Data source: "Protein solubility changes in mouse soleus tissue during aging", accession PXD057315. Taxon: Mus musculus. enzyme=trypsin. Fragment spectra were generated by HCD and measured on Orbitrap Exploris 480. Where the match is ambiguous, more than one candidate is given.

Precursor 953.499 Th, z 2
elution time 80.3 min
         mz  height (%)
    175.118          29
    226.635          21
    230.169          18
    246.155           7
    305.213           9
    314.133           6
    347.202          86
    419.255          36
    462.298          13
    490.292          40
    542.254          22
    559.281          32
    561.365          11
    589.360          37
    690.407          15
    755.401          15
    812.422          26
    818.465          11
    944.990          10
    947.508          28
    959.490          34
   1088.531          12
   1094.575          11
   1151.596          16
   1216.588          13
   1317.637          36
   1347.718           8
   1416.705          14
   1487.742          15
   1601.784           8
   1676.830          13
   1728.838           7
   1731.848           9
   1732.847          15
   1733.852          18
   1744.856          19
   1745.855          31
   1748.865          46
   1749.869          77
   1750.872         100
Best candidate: (tmtpro)-NAVTQEFGPVPDTAR
How sure: 99%
Calculated mass: 1904.9917 Da | Protein: Aconitate hydratase, mitochondrial (Aco2, Q99KI0) | Residues: 634-648 | Species: Mus musculus | Neutral mass: 1904.983 Da | Stretches of unproven order: P9-V10, P11-D12
Assignments: 175.118 [y1], 246.155 [y2], 305.213 [whole tag], 314.133 [internal PDT], 347.202 [y3], 419.255 [b1], 462.298 [a2], 490.292 [b2], 542.254 [y5-NH3], 559.281 [y5], 561.365 [a3], 589.360 [b3], 690.407 [b4], 755.401 [y7], 812.422 [y8], 818.465 [b5], 944.990 [prec-NH3++], 947.508 [b6], 959.490 [y9], 1088.531 [y10], 1094.575 [b7], 1151.596 [b8], 1216.588 [y11], 1317.637 [y12], 1347.718 [b10], 1416.705 [y13], 1487.742 [y14]